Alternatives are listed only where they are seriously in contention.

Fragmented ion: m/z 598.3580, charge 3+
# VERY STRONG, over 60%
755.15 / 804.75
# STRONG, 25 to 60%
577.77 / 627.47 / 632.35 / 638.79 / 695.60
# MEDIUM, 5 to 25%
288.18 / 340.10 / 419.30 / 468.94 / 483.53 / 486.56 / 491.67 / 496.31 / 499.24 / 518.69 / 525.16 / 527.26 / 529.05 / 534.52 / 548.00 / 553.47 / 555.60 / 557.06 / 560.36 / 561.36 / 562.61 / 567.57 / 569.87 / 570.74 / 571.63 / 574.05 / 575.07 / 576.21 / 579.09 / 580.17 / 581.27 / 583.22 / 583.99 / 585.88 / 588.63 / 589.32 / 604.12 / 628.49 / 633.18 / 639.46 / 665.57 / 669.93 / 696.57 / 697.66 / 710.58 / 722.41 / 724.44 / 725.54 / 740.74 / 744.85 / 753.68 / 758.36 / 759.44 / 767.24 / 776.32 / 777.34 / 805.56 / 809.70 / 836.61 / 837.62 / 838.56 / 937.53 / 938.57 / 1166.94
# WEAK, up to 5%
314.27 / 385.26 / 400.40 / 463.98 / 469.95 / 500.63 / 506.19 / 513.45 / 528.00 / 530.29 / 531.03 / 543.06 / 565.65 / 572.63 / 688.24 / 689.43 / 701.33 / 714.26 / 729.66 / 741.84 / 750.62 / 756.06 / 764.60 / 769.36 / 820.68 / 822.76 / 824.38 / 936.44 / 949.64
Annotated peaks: {"y2 +LR": 288.18, "y5 +PIE": 627.47, "y9++": 548.00, "y12++ +ELG": 697.66, "y13++ +D": 755.15, "y14++ +V": 804.75, "b9++": 527.26, "b10++ +I": 583.99, "b11++ +P": 632.35, "b13++ +IE": 753.68, "b7-H2O++": 419.30, "b8-H2O++": 468.94, "y5 iso1": 628.49}
Proposed peptide: [Carbamidomethyl]-KVDELGRVVIPIELR
Estimated confidence: 75%
Not ruled out: K[Carbamidomethyl]VDELGRVVIPIELR, probability 15%
Observed mass: 1792.052 Da

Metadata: Species: Bacillus subtilis subsp. subtilis str. 168. Sample conditions: strain: 168 trp+; material: cells (intracellular proteins); extract: Lys-C digest; method: LTQ Orbitrap Elite, CID. The peptide ions were fragmented by CID. Fragments were measured at unit resolution, so match them within 0.5 m/z.